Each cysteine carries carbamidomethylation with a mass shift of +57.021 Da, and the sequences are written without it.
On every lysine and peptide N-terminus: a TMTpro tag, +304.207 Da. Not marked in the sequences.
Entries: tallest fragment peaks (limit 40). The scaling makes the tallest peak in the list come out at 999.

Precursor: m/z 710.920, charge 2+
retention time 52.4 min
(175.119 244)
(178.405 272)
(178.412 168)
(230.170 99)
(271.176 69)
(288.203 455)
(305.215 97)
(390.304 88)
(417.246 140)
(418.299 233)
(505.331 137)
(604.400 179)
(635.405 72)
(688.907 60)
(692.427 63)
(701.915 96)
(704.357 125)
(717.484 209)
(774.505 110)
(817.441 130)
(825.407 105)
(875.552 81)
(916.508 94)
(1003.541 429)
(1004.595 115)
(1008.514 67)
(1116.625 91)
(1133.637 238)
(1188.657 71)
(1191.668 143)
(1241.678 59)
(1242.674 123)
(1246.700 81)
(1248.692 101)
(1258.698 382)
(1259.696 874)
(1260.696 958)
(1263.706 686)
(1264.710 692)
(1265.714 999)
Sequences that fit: {"LSVLGTEELR": "near certain"}
Mods: only the fixed ones
Chemical formula: C56[13C]7H110N14[15N]2O20
Explained intensity: 35%
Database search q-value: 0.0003
Species: Homo sapiens
Stretches of unproven order: none
Peaks accounted for: 288.20 is y2; 1003.54 is y9; 175.12 is y1; 1133.64 is b8; 418.30 is b1; 717.48 is b4; 604.40 is b3; 417.25 is y3; 505.33 is b2; 817.44 is y7; 704.36 is y6; 1004.60 is b7; 774.51 is b5; 305.22 is whole tag; 701.92 is precursor-H2O^2; 916.51 is y8; 390.30 is a1; 875.55 is b6; 271.18 is y2-NH3

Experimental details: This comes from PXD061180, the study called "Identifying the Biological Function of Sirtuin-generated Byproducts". Organism of origin: Homo sapiens. HCT116 NP-40 lysates treated 30 min with 1 mM metabolite or water, heated 48-58 °C, soluble fraction pooled, SP3 trypsin/LysC digestion, TMTpro labelling, basic RP fractionation (12 fractions), nanoLC-MS/MS on Orbitrap Fusion Lumos, HCD MS2. Sample conditions: strain: HCT116; material: cell lysate; extract: soluble fraction after 48-58 °C heat gradient; multiplexed treatments: water control, O-acetyl-ADP-ribose, ADP-ribose, nicotinamide, NAD, AMP (1 mM each). Enzymatic digestion was performed using trypsin. The instrument was Orbitrap Fusion Lumos, and the fragmentation method was HCD.